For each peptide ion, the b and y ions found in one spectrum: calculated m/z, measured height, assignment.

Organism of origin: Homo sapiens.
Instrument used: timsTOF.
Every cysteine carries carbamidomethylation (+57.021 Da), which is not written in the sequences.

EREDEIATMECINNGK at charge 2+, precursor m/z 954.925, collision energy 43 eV
[318.177, 100.00] <y3>
[659.263, 25.98] <b5>
[772.347, 94.82] <b6>
[843.384, 33.76] <b7>
[944.432, 79.20] <b8>
[1075.472, 36.35] <b9>

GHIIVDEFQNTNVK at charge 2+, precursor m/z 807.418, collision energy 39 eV
[195.088, 44.73] <b2>
[308.172, 100.00] <b3>
[360.224, 72.07] <y3>
[421.256, 95.02] <b4>
[461.272, 42.85] <y4>
[520.324, 42.85] <b5>
[575.315, 47.22] <y5>
[635.351, 17.40] <b6>
[703.373, 36.04] <y6>
[764.394, 20.50] <b7>
[850.442, 27.95] <y7>
[911.462, 37.89] <b8>
[979.484, 54.05] <y8>
[1039.521, 31.05] <b9>
[1094.511, 36.04] <y9>
[1193.580, 36.04] <y10>
[1306.664, 43.48] <y11>
[1419.748, 74.51] <y12>

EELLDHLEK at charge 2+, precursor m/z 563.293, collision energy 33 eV
[389.239, 56.84] <y3>
[526.298, 91.65] <y4>
[600.288, 45.46] <b5>
[641.325, 66.65] <y5>
[737.346, 18.18] <b6>
[754.409, 74.22] <y6>
[850.430, 70.46] <b7>
[867.493, 100.00] <y7>
[979.473, 17.42] <b8>
[996.536, 46.97] <y8>

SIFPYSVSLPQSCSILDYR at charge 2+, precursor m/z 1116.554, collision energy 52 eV
[338.182, 100.00] <y2>
[453.209, 74.76] <y3>
[566.293, 90.97] <y4>
[695.340, 22.52] <b6>
[766.409, 52.25] <y6>
[794.408, 71.19] <b7>
[1013.472, 16.21] <y8>
[1238.583, 53.17] <y10>
[1351.667, 39.65] <y11>
[1438.699, 36.04] <y12>
[1624.800, 37.84] <y14>

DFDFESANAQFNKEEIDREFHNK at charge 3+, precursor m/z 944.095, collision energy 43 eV
[263.103, 36.25] <b2>
[378.130, 42.31] <b3>
[398.215, 43.41] <y3>
[525.198, 15.38] <b4>
[529.773, 26.37] <y8++>
[545.283, 41.21] <y4>
[654.241, 45.04] <b5>
[853.418, 30.22] <y13++>
[917.448, 34.06] <y14++>
[943.416, 32.96] <b16++>
[945.454, 100.00] <y7>
[997.390, 51.12] <b9>
[1009.988, 32.96] <y16++>
[1045.506, 34.06] <y17++>
[1089.022, 29.66] <y18++>
[1153.543, 34.62] <y19++>
[1227.078, 40.11] <y20++>
[1284.591, 29.13] <y21++>
[1342.586, 27.47] <b22++>

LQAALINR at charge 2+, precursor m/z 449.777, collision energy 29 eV
[289.162, 44.82] <y2>
[313.187, 40.80] <b3>
[384.224, 54.59] <b4>
[402.246, 60.94] <y3>
[515.330, 77.00] <y4>
[586.367, 71.24] <y5>
[610.392, 51.71] <b6>
[785.463, 100.00] <y7>

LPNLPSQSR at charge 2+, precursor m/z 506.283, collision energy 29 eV
[325.187, 14.20] <b3>
[390.210, 13.22] <y3>
[477.242, 16.46] <y4>
[574.294, 100.00] <y5>
[687.378, 53.22] <y6>
[801.421, 56.79] <y7>
[898.474, 16.77] <y8>

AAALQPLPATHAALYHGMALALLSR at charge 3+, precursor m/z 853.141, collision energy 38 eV
[214.119, 37.99] <b3>
[455.261, 71.00] <b5>
[743.477, 47.00] <y7>
[931.539, 56.98] <y9>
[947.012, 47.00] <y18++>
[1035.551, 100.00] <b21++>
[1052.080, 54.00] <y20++>
[1068.598, 11.00] <y10>
[1172.651, 66.02] <y22++>

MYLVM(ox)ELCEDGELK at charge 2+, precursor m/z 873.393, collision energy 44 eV
[408.195, 100.00] <b3>
[446.261, 24.68] <y4>
[507.264, 25.95] <b4>
[561.288, 36.72] <y5>
[690.330, 29.13] <y6>
[783.342, 77.20] <b6>
[1239.523, 5.70] <y10>
[1338.592, 46.19] <y11>

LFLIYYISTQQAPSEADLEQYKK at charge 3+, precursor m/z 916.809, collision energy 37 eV
[261.160, 79.98] <b2>
[374.244, 75.98] <b3>
[487.328, 52.00] <b4>
[650.391, 58.01] <b5>
[654.328, 64.99] <y11++>
[689.846, 32.01] <y12++>
[695.372, 40.99] <y5>
[808.456, 66.99] <y6>
[868.429, 100.00] <y15++>
[911.945, 50.98] <y16++>
[926.539, 77.00] <b7>
[968.487, 81.98] <y17++>
[994.520, 11.00] <y8>
[1050.018, 74.02] <y18++>
[1123.563, 62.99] <y9>
[1131.550, 77.00] <y19++>
[1188.092, 70.02] <y20++>
[1244.634, 41.99] <y21++>
[1307.648, 56.98] <y11>

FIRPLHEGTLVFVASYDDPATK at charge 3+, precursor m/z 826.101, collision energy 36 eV
[416.250, 63.33] <y4>
[447.253, 64.01] <b7++>
[526.288, 63.33] <b9++>
[582.830, 92.82] <b10++>
[607.290, 100.00] <y11++>
[627.398, 47.49] <b5>
[632.364, 69.78] <b11++>
[656.825, 61.13] <y12++>
[705.898, 35.25] <b12++>
[755.432, 80.57] <b13++>
[764.457, 30.22] <b6>
[790.951, 74.80] <b14++>
[809.368, 29.49] <y7>
[834.467, 74.12] <b15++>
[893.499, 38.13] <b7>
[896.400, 73.39] <y8>
[967.437, 49.63] <y9>
[973.512, 44.60] <b17++>
[1031.026, 64.01] <b18++>
[1066.505, 42.46] <y10>
[1312.642, 25.90] <y12>